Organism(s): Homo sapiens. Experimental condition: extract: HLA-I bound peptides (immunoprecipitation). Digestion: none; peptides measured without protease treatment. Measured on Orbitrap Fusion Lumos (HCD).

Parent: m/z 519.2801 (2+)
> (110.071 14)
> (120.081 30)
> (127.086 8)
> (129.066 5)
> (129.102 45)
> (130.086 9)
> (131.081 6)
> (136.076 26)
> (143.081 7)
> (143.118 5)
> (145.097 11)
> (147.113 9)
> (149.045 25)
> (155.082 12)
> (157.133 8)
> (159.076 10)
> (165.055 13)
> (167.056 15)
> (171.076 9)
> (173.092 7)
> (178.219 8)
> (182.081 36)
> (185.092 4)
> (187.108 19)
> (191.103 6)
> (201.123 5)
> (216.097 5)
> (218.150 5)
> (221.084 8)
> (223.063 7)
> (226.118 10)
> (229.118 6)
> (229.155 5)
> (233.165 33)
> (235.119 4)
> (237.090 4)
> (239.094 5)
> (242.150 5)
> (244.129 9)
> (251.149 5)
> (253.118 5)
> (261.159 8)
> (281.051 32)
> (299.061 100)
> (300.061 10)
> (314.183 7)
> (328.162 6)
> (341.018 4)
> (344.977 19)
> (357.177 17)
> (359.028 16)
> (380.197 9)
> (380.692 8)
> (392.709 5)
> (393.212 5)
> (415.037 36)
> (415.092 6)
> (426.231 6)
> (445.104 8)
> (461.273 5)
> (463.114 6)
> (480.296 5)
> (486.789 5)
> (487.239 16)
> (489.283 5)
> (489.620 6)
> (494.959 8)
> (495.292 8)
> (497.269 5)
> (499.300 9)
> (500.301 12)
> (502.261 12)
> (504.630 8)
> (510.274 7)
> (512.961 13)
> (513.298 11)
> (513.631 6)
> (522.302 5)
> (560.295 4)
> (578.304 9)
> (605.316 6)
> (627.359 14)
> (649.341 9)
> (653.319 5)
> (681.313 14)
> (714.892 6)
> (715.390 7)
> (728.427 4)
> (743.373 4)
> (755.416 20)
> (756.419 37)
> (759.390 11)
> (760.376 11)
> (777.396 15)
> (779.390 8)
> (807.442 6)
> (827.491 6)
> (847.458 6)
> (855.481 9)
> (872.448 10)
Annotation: 110.071: H immonium, 120.081: F immonium, 173.092: y2-H2O, 191.103: y2, 233.165: a2, 261.159: b2, 328.162: y3, 380.197: y7-H2O^2+, 380.692: y7-NH3^2+, 510.274: parent-H2O^2+, 560.295: y5-H2O, 578.304: y5, 649.341: y6, 759.390: y7-H2O, 760.376: y7-NH3, 777.396: y7, 847.458: b7
Peptide matches:
1) FLQAHLHTA [confident]
PTMs: none
Molecular formula: C48H72N14O12
Calculated monoisotopic mass: 1036.5454 Da
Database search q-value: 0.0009
Protein: E3 ubiquitin-protein ligase RNF213 (RNF213, Q63HN8)
Species: Homo sapiens